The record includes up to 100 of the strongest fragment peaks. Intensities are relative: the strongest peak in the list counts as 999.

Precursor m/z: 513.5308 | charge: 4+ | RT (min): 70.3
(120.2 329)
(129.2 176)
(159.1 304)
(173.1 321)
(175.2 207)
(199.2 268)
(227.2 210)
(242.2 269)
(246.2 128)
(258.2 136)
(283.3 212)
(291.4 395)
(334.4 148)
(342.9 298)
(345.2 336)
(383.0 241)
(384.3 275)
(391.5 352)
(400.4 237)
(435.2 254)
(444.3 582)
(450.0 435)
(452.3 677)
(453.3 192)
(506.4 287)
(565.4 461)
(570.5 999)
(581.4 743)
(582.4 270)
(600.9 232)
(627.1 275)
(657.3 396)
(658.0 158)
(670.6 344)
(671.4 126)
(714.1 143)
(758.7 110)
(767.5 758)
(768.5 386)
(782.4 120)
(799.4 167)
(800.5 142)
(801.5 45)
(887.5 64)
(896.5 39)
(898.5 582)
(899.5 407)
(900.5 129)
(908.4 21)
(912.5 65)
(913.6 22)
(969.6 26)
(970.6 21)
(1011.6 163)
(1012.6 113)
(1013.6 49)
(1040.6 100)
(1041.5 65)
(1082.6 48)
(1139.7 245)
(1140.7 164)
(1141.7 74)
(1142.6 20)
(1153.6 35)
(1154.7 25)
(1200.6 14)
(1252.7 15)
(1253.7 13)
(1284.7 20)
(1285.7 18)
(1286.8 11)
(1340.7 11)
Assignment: KDAHLFSIGAIMWHVVAR
Assignment confidence: 99%
Not ruled out: nothing close
Calculated mass: 2050.0935 Da
Explained intensity: 75%
Bond coverage: 14 of 17
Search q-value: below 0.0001
Measured neutral mass: 2050.094 Da
Order not shown by the fragments: K1-H4
Fragment matches: 570.5 y10²⁺, 767.5 y6, 581.4 y5, 452.3 b4, 444.3 y4, 898.5 y7, 565.4 b5, 450.0 y7²⁺, 899.5 y7+i, 291.4 y5²⁺, 768.5 y6+i, 670.6 y12²⁺, 345.2 y3, 120.2 F immonium, 173.1 y3²⁺, 159.1 W immonium, 506.4 y8²⁺, 384.3 y6²⁺, 627.1 y11²⁺, 582.4 y5+i, 435.2 b4-NH3, 1139.7 y10, 400.4 b7²⁺, 283.3 b5²⁺, 175.2 y1, 453.3 b4+i, 799.4 b7, 1140.7 y10+i, 1011.6 y8, 246.2 y2, 782.4 b7-NH3, 1012.6 y8+i, 1040.6 b10, 912.5 b8, 1041.5 b10+i, 1082.6 y9, 1153.6 b11, 969.6 b9, 1154.7 b11+i, 913.6 b8+i, 1284.7 b12, 1285.7 b12+i, 1252.7 y11, 1253.7 y11+i

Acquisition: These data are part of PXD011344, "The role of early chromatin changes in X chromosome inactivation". Sample organism: Mus musculus. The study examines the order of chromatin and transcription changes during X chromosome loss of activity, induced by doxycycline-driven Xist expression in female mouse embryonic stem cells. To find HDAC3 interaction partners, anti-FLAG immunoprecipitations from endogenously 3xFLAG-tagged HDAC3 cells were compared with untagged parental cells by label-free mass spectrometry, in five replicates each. Digest: trypsin. The peptide ions were fragmented by HCD; the mass spectrometer was Orbitrap Fusion. MS2 resolution: low (0.5 m/z tolerance).